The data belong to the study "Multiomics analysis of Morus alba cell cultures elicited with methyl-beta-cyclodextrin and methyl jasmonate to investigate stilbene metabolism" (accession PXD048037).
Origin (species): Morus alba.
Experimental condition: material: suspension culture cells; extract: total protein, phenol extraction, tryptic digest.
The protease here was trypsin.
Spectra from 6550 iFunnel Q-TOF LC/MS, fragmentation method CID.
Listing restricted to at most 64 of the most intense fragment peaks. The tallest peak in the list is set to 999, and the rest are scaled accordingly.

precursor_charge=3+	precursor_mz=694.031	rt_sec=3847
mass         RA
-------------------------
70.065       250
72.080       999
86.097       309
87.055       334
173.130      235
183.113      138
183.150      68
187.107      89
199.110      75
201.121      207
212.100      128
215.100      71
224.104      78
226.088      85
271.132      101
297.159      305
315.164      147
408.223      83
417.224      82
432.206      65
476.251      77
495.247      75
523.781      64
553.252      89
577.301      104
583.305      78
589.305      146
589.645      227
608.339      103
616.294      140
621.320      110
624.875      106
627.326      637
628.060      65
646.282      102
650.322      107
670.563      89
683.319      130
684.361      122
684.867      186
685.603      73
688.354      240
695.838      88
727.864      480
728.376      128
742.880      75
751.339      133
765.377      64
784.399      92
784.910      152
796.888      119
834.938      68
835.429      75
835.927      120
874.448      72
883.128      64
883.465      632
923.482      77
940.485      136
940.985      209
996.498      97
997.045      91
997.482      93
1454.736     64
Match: VTNPTLSPSHLQDLPGFTR
Assignment confidence: high
Also possible: none
PTMs: none
Calculated mass: 2079.0749 Da
Backbone bonds with an ion: 9 of 18
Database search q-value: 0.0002
Protein: Cupin type-2 domain-containing protein (L484_023398, W9SG45)
Position in protein: 47-65
Precursor neutral mass: 2079.071 Da
Peak annotations:
m/z 70.065: immonium P
m/z 72.080: immonium V
m/z 86.097: immonium L/I
m/z 87.055: immonium N
m/z 173.130: a2
m/z 183.113: b2-18
m/z 201.121: b2
m/z 212.100: int NP
m/z 297.159: b3-18
m/z 315.164: b3
m/z 495.247: b5-18
m/z 523.781: y9^2
m/z 577.301: y5
m/z 583.305: y10-18^2
m/z 589.305: y16^3
m/z 608.339: b6-18
m/z 627.326: y11-17^2
m/z 684.361: y12^2
m/z 684.867: y12^2 M+1
m/z 688.354: precursor-17^3
m/z 695.838: b13^2
m/z 727.864: y13^2
m/z 784.399: y14^2
m/z 834.938: y15^2
m/z 874.448: y16-18^2
m/z 883.465: y16^2
m/z 940.485: y17^2
m/z 940.985: y17^2 M+1
m/z 1454.736: y13